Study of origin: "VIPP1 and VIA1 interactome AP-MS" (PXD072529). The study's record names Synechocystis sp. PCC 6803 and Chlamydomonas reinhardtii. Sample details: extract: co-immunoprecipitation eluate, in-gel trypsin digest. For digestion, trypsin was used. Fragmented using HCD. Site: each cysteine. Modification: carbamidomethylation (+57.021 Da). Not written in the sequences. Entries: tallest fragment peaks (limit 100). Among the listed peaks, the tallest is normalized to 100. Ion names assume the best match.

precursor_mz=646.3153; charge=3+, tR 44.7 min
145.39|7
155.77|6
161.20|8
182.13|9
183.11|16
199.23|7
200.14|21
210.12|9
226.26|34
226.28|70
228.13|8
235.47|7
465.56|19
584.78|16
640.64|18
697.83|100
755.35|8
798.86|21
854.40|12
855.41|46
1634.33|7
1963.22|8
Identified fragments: 200.14 (a2), 210.12 (b2-H2O), 228.13 (b2), 584.78 (y11++), 640.64 (p-NH3+++), 697.83 (y13++), 755.35 (y14++), 798.86 (y15++), 854.40 (y8), 855.41 (y16++)
Plausible peptides:
  QVLSDPEASRPSSSSSFR (confidence 90%)
Modified residues: none
Precursor mass error: -2.4 ppm
Cleavages seen: 6 of 17
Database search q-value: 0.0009
From protein: Uncharacterized protein (CHLRE_04g228750v5, A8ITD3)
Protein's organism: Chlamydomonas reinhardtii
Measured neutral mass: 1935.924 Da